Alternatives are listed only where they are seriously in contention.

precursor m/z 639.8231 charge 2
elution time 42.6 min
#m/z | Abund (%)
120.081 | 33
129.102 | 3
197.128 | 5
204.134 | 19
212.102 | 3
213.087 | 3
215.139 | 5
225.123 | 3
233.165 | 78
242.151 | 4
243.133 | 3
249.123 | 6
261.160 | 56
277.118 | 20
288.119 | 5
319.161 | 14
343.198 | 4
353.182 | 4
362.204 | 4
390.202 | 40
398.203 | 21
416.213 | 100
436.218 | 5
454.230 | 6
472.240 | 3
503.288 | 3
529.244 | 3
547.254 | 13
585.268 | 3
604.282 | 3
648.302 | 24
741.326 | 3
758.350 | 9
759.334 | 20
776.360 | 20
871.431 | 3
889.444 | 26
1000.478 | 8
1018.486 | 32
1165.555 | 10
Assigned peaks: imm(F) (120.081); y1-18 (129.102); y2 (204.134); int(PN[Deamidated]) (213.087); int(EI-28) (215.139); int(EI-18) (225.123); a2 (233.165); int(IQ) (242.151); int(EI) (243.133); int(FE-28) (249.123); b2 (261.160); int(FE) (277.118); y3 (319.161); int(IQT) (343.198); a3 (362.204); b3 (390.202); y4-18 (398.203); y4 (416.213); y8-18^2+ (436.218); int(EIQT) (472.240); b4 (503.288); y5 (547.254); y6 (648.302); y7-18 (758.350); y7-17 (759.334); y7 (776.360); y8-18 (871.431); y8 (889.444); y9-18 (1000.478); y9 (1018.486); y10 (1165.555)
Likeliest peptide: IFEIQTMPN[Deamidated]GK
ID confidence: 99%
Chemical formula: C57H91N13O18S | Mass error: -0.7 ppm | Backbone bonds with an ion: 9 of 10 | Protein: D(2) dopamine receptor (DRD2, P14416) | Location: 340-350 | Observed mass: 1277.632 Da | Order not fixed by the main ion series: G10-K11

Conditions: Sample organism: Homo sapiens. The proteins were cleaved with trypsin. Fragmentation by HCD.